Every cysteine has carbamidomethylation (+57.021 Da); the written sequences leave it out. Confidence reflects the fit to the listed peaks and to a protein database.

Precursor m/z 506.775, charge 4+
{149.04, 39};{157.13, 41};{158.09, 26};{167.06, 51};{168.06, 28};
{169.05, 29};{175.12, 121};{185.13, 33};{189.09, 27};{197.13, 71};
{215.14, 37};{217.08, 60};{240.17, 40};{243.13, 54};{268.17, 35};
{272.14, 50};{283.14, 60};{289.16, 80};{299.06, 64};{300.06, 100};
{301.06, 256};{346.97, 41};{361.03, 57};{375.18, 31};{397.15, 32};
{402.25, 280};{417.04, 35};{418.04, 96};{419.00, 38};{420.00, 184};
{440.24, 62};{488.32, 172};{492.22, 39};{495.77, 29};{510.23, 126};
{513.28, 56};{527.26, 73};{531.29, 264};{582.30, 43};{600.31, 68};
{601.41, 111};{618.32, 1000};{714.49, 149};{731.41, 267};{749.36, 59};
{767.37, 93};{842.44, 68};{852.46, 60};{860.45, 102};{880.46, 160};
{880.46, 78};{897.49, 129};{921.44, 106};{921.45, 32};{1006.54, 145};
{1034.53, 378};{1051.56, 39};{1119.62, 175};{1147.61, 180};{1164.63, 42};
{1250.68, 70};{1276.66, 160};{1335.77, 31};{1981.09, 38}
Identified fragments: y5 at 618.32 | b9-17 at 1034.53 | y3 at 402.25 | y6 at 731.41 | y4 at 531.29 | b10-17 at 1147.61 | b8 at 880.46 | b11-17 at 1276.66 | b5 at 510.23 | y1 at 175.12 | y7 at 860.45 | b7 at 767.37 | y2 at 289.16 | y7-18 at 842.44 | y5-18 at 600.31 | internal SE at 217.08 | a8 at 852.46 | b7-18 at 749.36 | y4-18 at 513.28 | internal EI at 243.13 | y2-17 at 272.14 | b10 at 1164.63 | b9 at 1051.56 | b5-18 at 492.22 | internal EI-28 at 215.14 | b4 at 397.15 | b7-18^2 at 375.18 | internal SE-28 at 189.09 | y1-17 at 158.09
Call: HGDSLKEIK(+43.01)IEISELNR (90%)
Bonds covered: 12 of 16 | Protein: Keratin, type II cytoskeletal 2 epidermal (KRT2, P35908) | Protein positions: 385-401 | Organism: Homo sapiens | Measured neutral mass: 2023.071 Da

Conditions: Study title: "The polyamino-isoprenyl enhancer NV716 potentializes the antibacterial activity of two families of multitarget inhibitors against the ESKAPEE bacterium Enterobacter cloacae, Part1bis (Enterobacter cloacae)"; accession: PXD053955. The sample comes from Enterobacter cloacae. Recorded for this sample: strain: ATCC 23355; material: cell lysate; extract: streptavidin enrichment of click-labelled proteins. Proteins were proteolysed with trypsin. Run on Q Exactive Plus. Peaks come from MaxQuant's processed lists, in which most multiply charged fragments are given as 1+.